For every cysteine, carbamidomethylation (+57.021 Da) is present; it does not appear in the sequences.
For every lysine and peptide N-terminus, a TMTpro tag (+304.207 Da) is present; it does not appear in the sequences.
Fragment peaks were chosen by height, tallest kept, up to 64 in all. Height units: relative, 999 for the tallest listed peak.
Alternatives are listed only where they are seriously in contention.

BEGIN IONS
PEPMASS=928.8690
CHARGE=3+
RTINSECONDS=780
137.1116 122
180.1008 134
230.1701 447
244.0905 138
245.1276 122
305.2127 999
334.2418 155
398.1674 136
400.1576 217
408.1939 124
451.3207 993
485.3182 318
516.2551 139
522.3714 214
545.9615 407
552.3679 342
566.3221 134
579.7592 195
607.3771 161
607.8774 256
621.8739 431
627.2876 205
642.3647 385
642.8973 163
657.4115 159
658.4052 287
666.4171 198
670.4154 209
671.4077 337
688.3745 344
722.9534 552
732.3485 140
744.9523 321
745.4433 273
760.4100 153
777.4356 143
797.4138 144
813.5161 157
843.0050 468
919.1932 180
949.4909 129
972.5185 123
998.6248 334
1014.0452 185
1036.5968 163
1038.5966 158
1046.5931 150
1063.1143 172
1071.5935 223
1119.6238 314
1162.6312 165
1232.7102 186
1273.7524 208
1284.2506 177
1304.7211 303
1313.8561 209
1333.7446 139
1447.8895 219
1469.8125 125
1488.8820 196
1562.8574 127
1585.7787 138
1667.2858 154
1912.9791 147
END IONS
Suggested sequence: FNKPFVFLM[+15.9949]IEQNTK
Probability correct: 0.99
Mods: oxidation on M9; Molecular formula: C112[13C]21H209N23[15N]6O32S; Bonds covered: 9 of 14
Ion assignments: {"y1": 451.3207, "y2": 552.3679, "y3": 666.4171, "y6": 1036.5968, "b2": 566.3221, "b3": 998.6248, "b5²⁺": 621.8739, "b6²⁺": 671.4077, "b7": 1488.8820, "b7²⁺": 744.9523, "y4-NH3": 777.4356, "y8-CH4SO": 1232.7102, "FLM[+15.9949] internal": 408.1939, "cleaved tag": 305.2127}

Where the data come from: Sample species: Homo sapiens. Experimental condition: run type: fraction series; material: spinal cord tissue; extract: high-pH reversed-phase peptide fraction; fraction: 54. Protein digestion was performed with trypsin. Spectra from Orbitrap Astral, fragmentation method HCD.